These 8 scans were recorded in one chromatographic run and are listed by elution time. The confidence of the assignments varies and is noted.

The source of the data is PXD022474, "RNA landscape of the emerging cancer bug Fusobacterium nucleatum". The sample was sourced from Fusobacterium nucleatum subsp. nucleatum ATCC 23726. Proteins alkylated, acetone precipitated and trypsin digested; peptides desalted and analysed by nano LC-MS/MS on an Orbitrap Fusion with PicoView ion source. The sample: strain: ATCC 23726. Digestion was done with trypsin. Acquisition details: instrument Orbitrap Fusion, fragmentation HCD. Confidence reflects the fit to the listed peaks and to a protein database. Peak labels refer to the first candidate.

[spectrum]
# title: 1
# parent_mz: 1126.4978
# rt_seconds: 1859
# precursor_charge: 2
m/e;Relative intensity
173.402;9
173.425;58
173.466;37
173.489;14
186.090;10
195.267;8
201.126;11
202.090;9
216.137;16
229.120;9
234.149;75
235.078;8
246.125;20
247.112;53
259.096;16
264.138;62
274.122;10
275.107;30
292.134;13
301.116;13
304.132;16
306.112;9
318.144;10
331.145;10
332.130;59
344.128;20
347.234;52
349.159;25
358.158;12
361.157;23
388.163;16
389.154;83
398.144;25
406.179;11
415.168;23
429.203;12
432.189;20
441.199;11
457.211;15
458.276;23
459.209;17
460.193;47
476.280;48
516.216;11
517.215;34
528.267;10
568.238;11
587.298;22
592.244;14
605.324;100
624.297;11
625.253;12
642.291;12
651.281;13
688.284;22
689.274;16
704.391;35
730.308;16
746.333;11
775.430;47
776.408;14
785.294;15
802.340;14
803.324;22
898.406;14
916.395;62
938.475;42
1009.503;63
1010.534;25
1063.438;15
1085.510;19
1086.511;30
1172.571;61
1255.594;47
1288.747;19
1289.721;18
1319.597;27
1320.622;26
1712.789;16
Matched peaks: 186.090 = int GGA; 201.126 = int LS; 216.137 = y2-H2O; 229.120 = int VE; 234.149 = y2; 235.078 = int AM(+31.99); 259.096 = int EE; 264.138 = a2; 274.122 = b2-H2O; 275.107 = b2-NH3; 292.134 = b2; 331.145 = b3-H2O; 332.130 = b3-NH3; 344.128 = int GGDN; 347.234 = y3; 349.159 = b3; 388.163 = b4-H2O; 389.154 = b4-NH3; 398.144 = int YAM(+31.99); 406.179 = b4; 429.203 = int AVEE; 459.209 = b5-H2O; 460.193 = b5-NH3; 476.280 = y4; 517.215 = b6-NH3; 605.324 = y5; 688.284 = b8-H2O; 704.391 = y6; 775.430 = y7; 916.395 = b10-NH3; 938.475 = y8; 1009.503 = y9; 1063.438 = b11-NH3; 1172.571 = y10; 1319.597 = y11
Candidate sequences:
- QYGGAGGDNLM(+15.99)YAM(+31.99)AVEELSK, 90%
Cleavages seen: 13 of 20

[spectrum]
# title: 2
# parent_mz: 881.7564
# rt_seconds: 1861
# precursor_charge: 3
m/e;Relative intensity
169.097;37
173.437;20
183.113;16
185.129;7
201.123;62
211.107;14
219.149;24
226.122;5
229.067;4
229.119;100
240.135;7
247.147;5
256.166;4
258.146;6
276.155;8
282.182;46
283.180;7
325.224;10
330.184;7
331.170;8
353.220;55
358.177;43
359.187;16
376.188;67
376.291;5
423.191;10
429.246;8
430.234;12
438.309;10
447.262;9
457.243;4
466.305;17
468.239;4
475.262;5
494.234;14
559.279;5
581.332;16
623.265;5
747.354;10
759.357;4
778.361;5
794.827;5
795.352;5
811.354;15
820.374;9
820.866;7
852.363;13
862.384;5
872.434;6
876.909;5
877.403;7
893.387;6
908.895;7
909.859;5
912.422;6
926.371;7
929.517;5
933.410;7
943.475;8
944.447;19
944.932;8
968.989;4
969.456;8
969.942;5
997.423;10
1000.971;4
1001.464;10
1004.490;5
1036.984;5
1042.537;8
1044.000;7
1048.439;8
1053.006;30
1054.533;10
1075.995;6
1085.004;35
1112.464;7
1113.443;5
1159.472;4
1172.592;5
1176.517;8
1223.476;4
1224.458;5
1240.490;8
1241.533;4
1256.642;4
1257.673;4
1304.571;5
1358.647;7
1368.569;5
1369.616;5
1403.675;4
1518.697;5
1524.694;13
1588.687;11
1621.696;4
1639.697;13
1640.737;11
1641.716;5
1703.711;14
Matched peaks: 169.097 = int PA; 185.129 = int AL; 201.123 = a2; 211.107 = b2-H2O; 219.149 = int VF-CO; 229.119 = b2; 247.147 = int VF; 256.166 = int ALA; 258.146 = y2-H2O; 276.155 = y2; 282.182 = int PAL; 353.220 = int PALA; 358.177 = b3-H2O; 376.188 = b3; 423.191 = y3; 430.234 = y4-CH4SO; 447.262 = a4; 457.243 = b4-H2O; 466.305 = int PALAL; 475.262 = b4; 494.234 = y4; 581.332 = int PALALN(+0.98); 623.265 = y5; 747.354 = y7-CH4SO; 811.354 = y7; 852.363 = y15 2+; 862.384 = y8-CH4SO; 908.895 = y16 2+; 926.371 = y8; 997.423 = y9; 1000.971 = y18 2+; 1001.464 = y18 2+ iso1; 1048.439 = y10-CH4SO; 1053.006 = y20-CH4SO 2+; 1075.995 = y20-H2O 2+; 1085.004 = y20 2+; 1223.476 = y11-NH3; 1240.490 = y11; 1257.673 = b12-H2O; 1368.569 = y12; 1524.694 = y14-CH4SO; 1588.687 = y14; 1703.711 = y15
Candidate sequences:
- EVFVPALALN(+0.98)GYKQDADSTEAM(+15.99)EK, 95%
Cleavages seen: 16 of 23

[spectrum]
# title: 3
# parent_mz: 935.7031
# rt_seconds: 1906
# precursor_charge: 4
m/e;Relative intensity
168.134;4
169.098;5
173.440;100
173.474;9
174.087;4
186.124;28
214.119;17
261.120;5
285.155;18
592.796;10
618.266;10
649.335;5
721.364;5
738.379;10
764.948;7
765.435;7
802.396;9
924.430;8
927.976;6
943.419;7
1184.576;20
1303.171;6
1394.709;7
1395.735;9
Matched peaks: 186.124 = a2; 214.119 = b2; 285.155 = b3; 592.796 = y9 2+; 649.335 = y10 2+; 1184.576 = y9; 1394.709 = y11
Candidate sequences:
- NVAVFDTAFHQTM(+15.99)KPEAFMYPLPYEDYKELK with an M+1 precursor, 30%
- NVAVFDTAFHQTMKPEAFM(+15.99)YPLPYEDYKELK with an M+1 precursor, 25%

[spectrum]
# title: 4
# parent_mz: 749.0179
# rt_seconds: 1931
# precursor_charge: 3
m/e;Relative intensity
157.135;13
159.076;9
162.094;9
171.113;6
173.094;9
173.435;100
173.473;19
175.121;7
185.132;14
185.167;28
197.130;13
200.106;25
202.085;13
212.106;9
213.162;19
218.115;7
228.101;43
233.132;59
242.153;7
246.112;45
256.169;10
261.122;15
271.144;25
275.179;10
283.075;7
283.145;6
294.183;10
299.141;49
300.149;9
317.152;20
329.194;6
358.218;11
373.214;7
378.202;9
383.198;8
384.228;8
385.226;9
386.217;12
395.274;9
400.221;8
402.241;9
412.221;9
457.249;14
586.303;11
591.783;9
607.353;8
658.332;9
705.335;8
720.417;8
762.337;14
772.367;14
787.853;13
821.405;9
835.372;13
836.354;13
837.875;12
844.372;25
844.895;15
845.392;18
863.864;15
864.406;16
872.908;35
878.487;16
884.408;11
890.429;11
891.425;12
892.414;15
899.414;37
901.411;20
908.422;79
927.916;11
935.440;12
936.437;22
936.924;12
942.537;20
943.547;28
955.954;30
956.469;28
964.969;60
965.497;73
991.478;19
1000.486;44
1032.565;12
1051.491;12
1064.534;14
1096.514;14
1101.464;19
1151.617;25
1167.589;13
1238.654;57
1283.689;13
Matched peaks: 218.115 = a3; 228.101 = b3-H2O; 242.153 = int AAV; 246.112 = b3; 256.169 = int ALA; 294.183 = y2; 299.141 = b4-H2O; 317.152 = b4; 412.221 = b5-H2O; 457.249 = y3; 586.303 = y4; 787.853 = y13 2+; 864.406 = y15-NH3 2+; 872.908 = y15 2+; 899.414 = y16-H2O 2+; 908.422 = y16 2+; 942.537 = b11; 955.954 = y17-H2O 2+; 956.469 = y17-NH3 2+; 964.969 = y17 2+; 991.478 = y18-H2O 2+; 1000.486 = y18 2+; 1101.464 = y8
Candidate sequences:
- SGTALAAVSALSDKYGEEYFK with a calcium ion in place of two protons (+37.947 Da); the site is not settled, 40%

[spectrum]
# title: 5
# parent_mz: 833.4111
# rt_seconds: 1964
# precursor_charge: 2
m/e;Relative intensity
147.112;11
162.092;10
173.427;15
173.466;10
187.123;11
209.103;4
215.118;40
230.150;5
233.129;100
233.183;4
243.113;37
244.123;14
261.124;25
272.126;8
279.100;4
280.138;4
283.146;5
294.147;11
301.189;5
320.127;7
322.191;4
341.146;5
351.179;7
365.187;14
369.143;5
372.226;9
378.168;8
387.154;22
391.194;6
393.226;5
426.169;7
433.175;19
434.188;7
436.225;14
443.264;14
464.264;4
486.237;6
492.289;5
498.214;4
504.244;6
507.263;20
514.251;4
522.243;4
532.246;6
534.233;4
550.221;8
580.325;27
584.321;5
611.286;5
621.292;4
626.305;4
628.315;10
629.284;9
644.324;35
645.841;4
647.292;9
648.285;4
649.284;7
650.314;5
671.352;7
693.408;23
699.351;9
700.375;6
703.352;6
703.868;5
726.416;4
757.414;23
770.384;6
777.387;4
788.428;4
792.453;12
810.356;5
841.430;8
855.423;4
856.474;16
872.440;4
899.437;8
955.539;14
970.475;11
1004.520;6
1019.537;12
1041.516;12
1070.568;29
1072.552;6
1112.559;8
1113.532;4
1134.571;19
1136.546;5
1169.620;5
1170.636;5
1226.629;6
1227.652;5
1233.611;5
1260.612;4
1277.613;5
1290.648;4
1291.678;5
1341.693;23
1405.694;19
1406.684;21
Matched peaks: 147.112 = y1; 230.150 = y2-CH4SO; 272.126 = int GVD; 294.147 = y2; 301.189 = y3-CH4SO; 322.191 = int IHA; 351.179 = int HAAA; 365.187 = y3; 372.226 = y4-CH4SO; 378.168 = int VDY; 393.226 = int IHAA; 433.175 = b4; 436.225 = y4; 443.264 = y5-CH4SO; 507.263 = y5; 532.246 = b5; 580.325 = y6-CH4SO; 644.324 = y6; 645.841 = y12 2+; 693.408 = y7-CH4SO; 757.414 = y7; 810.356 = b7; 856.474 = y8; 955.539 = y9-CH4SO; 1019.537 = y9; 1070.568 = y10-CH4SO; 1134.571 = y10; 1233.611 = y11; 1290.648 = y12
Candidate sequences:
- (+43.01)-AFNGVDYVIHAAAM(+15.99)K, 90%
Cleavages seen: 12 of 14

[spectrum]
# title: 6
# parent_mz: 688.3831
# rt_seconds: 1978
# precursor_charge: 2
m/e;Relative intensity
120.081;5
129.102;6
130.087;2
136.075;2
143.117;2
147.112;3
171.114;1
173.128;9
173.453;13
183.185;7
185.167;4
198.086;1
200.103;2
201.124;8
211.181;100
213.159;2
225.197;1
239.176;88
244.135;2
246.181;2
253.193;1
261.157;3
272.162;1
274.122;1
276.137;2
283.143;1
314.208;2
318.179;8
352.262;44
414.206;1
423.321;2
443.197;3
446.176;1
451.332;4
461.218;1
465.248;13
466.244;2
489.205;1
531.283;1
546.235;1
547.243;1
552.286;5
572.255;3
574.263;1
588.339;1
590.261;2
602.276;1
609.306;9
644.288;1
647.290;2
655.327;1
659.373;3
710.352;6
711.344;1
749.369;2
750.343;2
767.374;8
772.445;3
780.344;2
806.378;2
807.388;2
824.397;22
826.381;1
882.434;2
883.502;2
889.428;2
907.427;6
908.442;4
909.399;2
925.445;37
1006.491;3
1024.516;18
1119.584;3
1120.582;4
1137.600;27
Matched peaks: 120.081 = imm F; 129.102 = y1-H2O; 130.087 = y1-NH3; 147.112 = y1; 173.128 = int VT-CO; 185.167 = int LV-CO; 201.124 = int VT; 211.181 = a2; 213.159 = int LV; 239.176 = b2; 261.157 = y2; 314.208 = int LVT; 318.179 = y3; 352.262 = b3; 451.332 = b4; 465.248 = y4; 552.286 = y5; 609.306 = y6; 710.352 = y7; 749.369 = y8-H2O; 750.343 = y8-NH3; 767.374 = y8; 806.378 = y9-H2O; 807.388 = y9-H2O iso1; 824.397 = y9; 907.427 = y10-H2O; 925.445 = y10; 1024.516 = y11; 1119.584 = y12-H2O; 1120.582 = y12-NH3; 1137.600 = y12
Candidate sequences:
- (+26.02)-VILVTGGTGSFGNK, 85%
Cleavages seen: 12 of 13

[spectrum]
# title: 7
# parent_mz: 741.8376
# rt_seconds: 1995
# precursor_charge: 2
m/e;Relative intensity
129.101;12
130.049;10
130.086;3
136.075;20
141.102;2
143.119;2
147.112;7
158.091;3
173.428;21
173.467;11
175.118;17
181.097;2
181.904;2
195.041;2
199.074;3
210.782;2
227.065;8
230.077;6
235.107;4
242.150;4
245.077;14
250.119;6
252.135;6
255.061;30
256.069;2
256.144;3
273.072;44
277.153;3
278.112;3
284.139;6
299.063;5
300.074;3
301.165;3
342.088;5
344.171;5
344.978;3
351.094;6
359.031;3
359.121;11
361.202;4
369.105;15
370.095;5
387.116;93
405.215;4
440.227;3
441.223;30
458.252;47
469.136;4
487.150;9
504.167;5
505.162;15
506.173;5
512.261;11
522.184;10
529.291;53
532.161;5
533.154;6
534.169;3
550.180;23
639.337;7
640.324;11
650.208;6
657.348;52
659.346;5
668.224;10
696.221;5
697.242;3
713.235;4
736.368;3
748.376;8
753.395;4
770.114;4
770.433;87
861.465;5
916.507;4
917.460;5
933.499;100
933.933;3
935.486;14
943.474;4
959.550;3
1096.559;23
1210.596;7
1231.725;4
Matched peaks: 130.049 = a1; 136.075 = imm Y; 158.091 = y1-NH3; 175.118 = y1; 230.077 = int DN; 242.150 = int LQ; 245.077 = a2; 250.119 = int NY-CO; 255.061 = b2-H2O; 256.144 = int PW-CO; 273.072 = b2; 277.153 = int YL; 278.112 = int NY; 284.139 = int PW; 344.171 = y2-NH3; 359.121 = a3; 361.202 = y2; 369.105 = b3-H2O; 370.095 = b3-NH3; 387.116 = b3; 405.215 = int YLQ; 441.223 = y3-NH3; 458.252 = y3; 512.261 = y4-NH3; 522.184 = a4; 529.291 = y4; 532.161 = b4-H2O; 533.154 = b4-NH3; 550.180 = b4; 640.324 = y5-NH3; 657.348 = y5; 696.221 = b5-NH3; 713.235 = b5; 753.395 = y6-NH3; 770.433 = y6; 933.499 = y7; 1096.559 = y8; 1210.596 = y9
Candidate sequences:
- (+42.01)-DDNYYLQAPWR, 55%

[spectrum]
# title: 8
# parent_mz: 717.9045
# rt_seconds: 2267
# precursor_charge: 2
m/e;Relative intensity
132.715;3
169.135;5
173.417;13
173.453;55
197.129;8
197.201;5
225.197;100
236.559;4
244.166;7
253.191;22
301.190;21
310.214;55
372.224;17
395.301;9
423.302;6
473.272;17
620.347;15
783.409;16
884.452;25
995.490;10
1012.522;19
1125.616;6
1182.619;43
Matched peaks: 225.197 = a2; 244.166 = y2; 253.191 = b2; 301.190 = y3; 310.214 = b3; 372.224 = y4; 395.301 = a4; 423.302 = b4; 473.272 = y5; 620.347 = y6; 783.409 = y7; 884.452 = y8; 995.490 = y9-NH3; 1012.522 = y9; 1125.616 = y10; 1182.619 = y11
Candidate sequences:
- (+26.02)-LLGLQTYFTAGPK, 85%
Cleavages seen: 10 of 12